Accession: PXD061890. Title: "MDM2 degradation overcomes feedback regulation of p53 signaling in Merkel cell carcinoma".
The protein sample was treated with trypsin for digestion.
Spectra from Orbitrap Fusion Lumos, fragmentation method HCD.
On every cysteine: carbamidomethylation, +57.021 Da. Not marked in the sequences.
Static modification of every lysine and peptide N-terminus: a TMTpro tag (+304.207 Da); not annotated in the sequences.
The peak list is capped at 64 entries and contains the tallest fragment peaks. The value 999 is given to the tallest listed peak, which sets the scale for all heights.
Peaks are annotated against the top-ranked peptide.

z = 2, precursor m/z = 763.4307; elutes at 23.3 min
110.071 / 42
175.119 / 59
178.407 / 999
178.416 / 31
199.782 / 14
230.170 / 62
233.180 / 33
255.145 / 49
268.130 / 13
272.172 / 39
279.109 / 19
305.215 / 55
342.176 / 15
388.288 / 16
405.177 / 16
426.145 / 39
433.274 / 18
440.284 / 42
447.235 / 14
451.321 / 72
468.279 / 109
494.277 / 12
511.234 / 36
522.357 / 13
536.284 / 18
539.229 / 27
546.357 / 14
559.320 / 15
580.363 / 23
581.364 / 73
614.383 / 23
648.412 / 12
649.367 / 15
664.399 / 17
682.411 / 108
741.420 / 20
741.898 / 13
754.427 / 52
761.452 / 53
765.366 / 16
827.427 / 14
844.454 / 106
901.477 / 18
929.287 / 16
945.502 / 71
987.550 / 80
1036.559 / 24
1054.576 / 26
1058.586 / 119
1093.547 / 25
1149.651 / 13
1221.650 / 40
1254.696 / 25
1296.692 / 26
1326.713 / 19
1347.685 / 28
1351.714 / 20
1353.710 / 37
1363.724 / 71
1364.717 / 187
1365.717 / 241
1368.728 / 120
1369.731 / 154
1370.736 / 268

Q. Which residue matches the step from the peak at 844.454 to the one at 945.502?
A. With a residue mass of 101.048, threonine (T) matches the gap of 101.048.

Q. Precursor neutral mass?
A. The expression (m/z − 1.00728) × 2 evaluates to 1524.847 Da.

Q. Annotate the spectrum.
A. 175.12 = y1 +R, 272.17 = y2 +P, 559.32 = y5 +SLS, 844.45 = y8 +PST, 945.50 = y9 +T, 1058.59 = y10 +I, 468.28 = b1 +Y, 581.36 = b2 +I, 682.41 = b3 +T, 1054.58 = b7, 1254.70 = b9 +LS, 255.15 = y2-NH3, 342.18 = y3-NH3, 827.43 = y8-NH3, 664.40 = b3-H2O, 761.45 = b4-H2O, 1036.56 = b7-H2O, 1149.65 = b8-H2O, 440.28 = a1, 754.43 = precursor-H2O²⁺, 305.22 = intact tag

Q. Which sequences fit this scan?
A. YITPSTSLSPR, near certain

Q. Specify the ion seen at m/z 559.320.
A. m/z 559.320, ion y5, the last 5 residues (SLSPR), charge 1+.

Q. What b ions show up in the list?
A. b1, b2, b3, b7 and b9.

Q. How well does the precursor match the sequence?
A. Theoretical m/z 763.4309; mass error -0.3 ppm.